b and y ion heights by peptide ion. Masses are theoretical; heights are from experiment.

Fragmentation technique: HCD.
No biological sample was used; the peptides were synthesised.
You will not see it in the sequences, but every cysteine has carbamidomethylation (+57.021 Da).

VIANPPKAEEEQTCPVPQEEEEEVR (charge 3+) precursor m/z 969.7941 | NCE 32
175.119 <4> <y(1)>
213.160 <21> <b(2)>
274.187 <8> <y(2)>
284.197 <7> <b(3)>
398.240 <11> <b(4)>
403.230 <4> <y(3)>
495.293 <2> <b(5)>
532.273 <4> <y(4)>
572.759 <41> <y(9)²⁺>
589.806 <2> <b(11)²⁺>
622.294 <1> <y(10)²⁺>
653.836 <4> <b(12)²⁺>
661.315 <5> <y(5)>
670.820 <3> <y(11)²⁺>
704.359 <6> <b(13)²⁺>
750.835 <3> <y(12)²⁺>
784.375 <1> <b(14)²⁺>
790.358 <6> <y(6)>
919.400 <11> <y(7)>
1047.459 <4> <y(8)>
1049.563 <2> <b(10)>
1144.512 <100> <y(9)>
1178.605 <6> <b(11)>
1207.045 <1> <y(20)²⁺>
1243.580 <4> <y(10)>
1255.571 <5> <y(21)²⁺>
1306.664 <4> <b(12)>
1312.593 <1> <y(22)²⁺>
1340.633 <44> <y(11)>
1348.111 <1> <y(23)²⁺>
1407.711 <3> <b(13)>
1500.663 <6> <y(12)>
1567.742 <3> <b(14)>
1601.711 <2> <y(13)>
1763.863 <1> <b(16)>

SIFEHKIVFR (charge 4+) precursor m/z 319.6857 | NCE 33
175.119 <87> <y(1)>
322.187 <85> <y(2)>
400.250 <45> <y(6)²⁺>
421.256 <65> <y(3)>
534.340 <100> <y(4)>
662.435 <80> <y(5)>

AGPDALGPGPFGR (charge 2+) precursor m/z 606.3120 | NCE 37
129.066 <1> <b(2)>
175.119 <4> <y(1)>
226.119 <2> <b(3)>
232.140 <4> <y(2)>
315.672 <1> <y(6)²⁺>
341.146 <14> <b(4)>
344.182 <1> <y(7)²⁺>
379.209 <1> <y(3)>
412.183 <10> <b(5)>
476.262 <5> <y(4)>
525.267 <2> <b(6)>
533.283 <6> <y(5)>
542.283 <2> <y(11)²⁺>
582.288 <1> <b(7)>
630.336 <48> <y(6)>
687.357 <100> <y(7)>
800.441 <37> <y(8)>
871.478 <17> <y(9)>
986.505 <10> <y(10)>
1083.558 <1> <y(11)>
1140.580 <1> <y(12)>

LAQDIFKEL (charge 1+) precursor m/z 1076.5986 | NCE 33
185.128 <11> <b(2)>
313.187 <14> <b(3)>
389.239 <32> <y(3)>
428.214 <100> <b(4)>
536.308 <19> <y(4)>
541.298 <21> <b(5)>
688.366 <7> <b(6)>
945.504 <21> <b(8)>
963.515 <3> <y(8)>

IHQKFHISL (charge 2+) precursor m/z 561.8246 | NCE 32
110.071 <24> <H immonium>
132.102 <7> <y(1)>
219.134 <21> <y(2)>
251.150 <100> <b(2)>
332.218 <4> <y(3)>
379.209 <21> <b(3)>
396.219 <69> <b(6)²⁺>
452.761 <32> <b(7)²⁺>
469.277 <12> <y(4)>
496.277 <22> <b(8)²⁺>
505.283 <80> <y(8)²⁺>
616.345 <6> <y(5)>
654.372 <29> <b(5)>
744.440 <15> <y(6)>
791.431 <17> <b(6)>
872.499 <28> <y(7)>
904.515 <5> <b(7)>

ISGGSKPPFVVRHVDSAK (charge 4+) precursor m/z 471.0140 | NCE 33
147.113 <28> <y(1)>
201.123 <21> <b(2)>
218.150 <3> <y(2)>
258.145 <2> <b(3)>
305.182 <19> <y(3)>
315.166 <2> <b(4)>
402.198 <2> <b(5)>
406.722 <4> <y(7)²⁺>
418.903 <1> <y(11)³⁺>
420.209 <4> <y(4)>
451.254 <9> <y(12)³⁺>
493.953 <3> <y(13)³⁺>
505.791 <2> <y(9)²⁺>
519.277 <4> <y(5)>
541.970 <8> <y(15)³⁺>
555.302 <7> <b(16)³⁺>
560.978 <34> <y(16)³⁺>
579.325 <3> <y(10)²⁺>
589.988 <100> <y(17)³⁺>
627.851 <20> <y(11)²⁺>
656.336 <15> <y(6)>
676.378 <84> <y(12)²⁺>
740.425 <4> <y(13)²⁺>
812.437 <4> <y(7)>
911.506 <2> <y(8)>
1010.574 <1> <y(9)>
1254.695 <2> <y(11)>

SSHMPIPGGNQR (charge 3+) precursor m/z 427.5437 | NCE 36
175.119 <26> <y(1)>
222.089 <4> <b(4)²⁺>
303.178 <5> <y(2)>
312.130 <82> <b(3)>
314.662 <27> <y(6)²⁺>
443.171 <40> <b(4)>
474.242 <18> <y(4)>
531.263 <99> <y(5)>
540.224 <18> <b(5)>
628.316 <100> <y(6)>
653.308 <5> <b(6)>

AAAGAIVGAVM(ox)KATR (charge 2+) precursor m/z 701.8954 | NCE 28
143.081 <8> <b(2)>
175.119 <6> <y(1)>
214.119 <4> <b(3)>
271.140 <28> <b(4)>
276.167 <5> <y(2)>
342.177 <79> <b(5)>
347.204 <6> <y(3)>
396.723 <1> <y(7)²⁺>
425.234 <5> <y(8)²⁺>
455.261 <53> <b(6)>
474.768 <14> <y(9)²⁺>
475.299 <5> <y(4)>
531.310 <23> <y(10)²⁺>
554.330 <18> <b(7)>
566.829 <10> <y(11)²⁺>
595.340 <28> <y(12)²⁺>
611.351 <4> <b(8)>
622.334 <9> <y(5)>
630.858 <41> <y(13)²⁺>
666.377 <8> <y(14)²⁺>
682.388 <5> <b(9)>
721.403 <14> <y(6)>
781.457 <3> <b(10)>
792.440 <15> <y(7)>
849.461 <100> <y(8)>
928.492 <1> <b(11)>
948.530 <88> <y(9)>
1061.614 <30> <y(10)>
1127.624 <1> <b(13)>
1132.651 <5> <y(11)>
1189.672 <7> <y(12)>
1228.672 <1> <b(14)>
1260.709 <3> <y(13)>

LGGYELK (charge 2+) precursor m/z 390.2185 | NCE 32
147.113 <47> <y(1)>
171.113 <25> <b(2)>
228.134 <6> <b(3)>
260.197 <41> <y(2)>
389.239 <16> <y(3)>
520.240 <8> <b(5)>
609.324 <18> <y(5)>
666.346 <100> <y(6)>

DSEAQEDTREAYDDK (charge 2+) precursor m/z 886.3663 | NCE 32
147.113 <45> <y(1)>
203.066 <18> <b(2)>
262.140 <100> <y(2)>
332.109 <55> <b(3)>
377.167 <33> <y(3)>
540.230 <17> <y(4)>
611.267 <22> <y(5)>
720.815 <64> <y(12)²⁺>
785.337 <21> <y(13)²⁺>
828.853 <54> <y(14)²⁺>
997.458 <50> <y(8)>
1112.485 <34> <y(9)>
1232.503 <23> <b(11)>
1241.528 <22> <y(10)>
1369.587 <24> <y(11)>
1510.593 <64> <b(13)>
1625.620 <16> <b(14)>

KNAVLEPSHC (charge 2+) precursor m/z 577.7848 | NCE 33
179.048 <21> <y(1)>
243.145 <12> <b(2)>
314.182 <10> <b(3)>
316.107 <49> <y(2)>
376.719 <1> <b(7)²⁺>
403.139 <11> <y(3)>
413.251 <11> <b(4)>
488.764 <5> <b(9)²⁺>
500.192 <100> <y(4)>
526.335 <6> <b(5)>
629.235 <12> <y(5)>
655.377 <10> <b(6)>
742.319 <22> <y(6)>
752.430 <1> <b(7)>
839.462 <7> <b(8)>
841.387 <10> <y(7)>
912.424 <14> <y(8)>
976.521 <2> <b(9)>
1026.467 <14> <y(9)>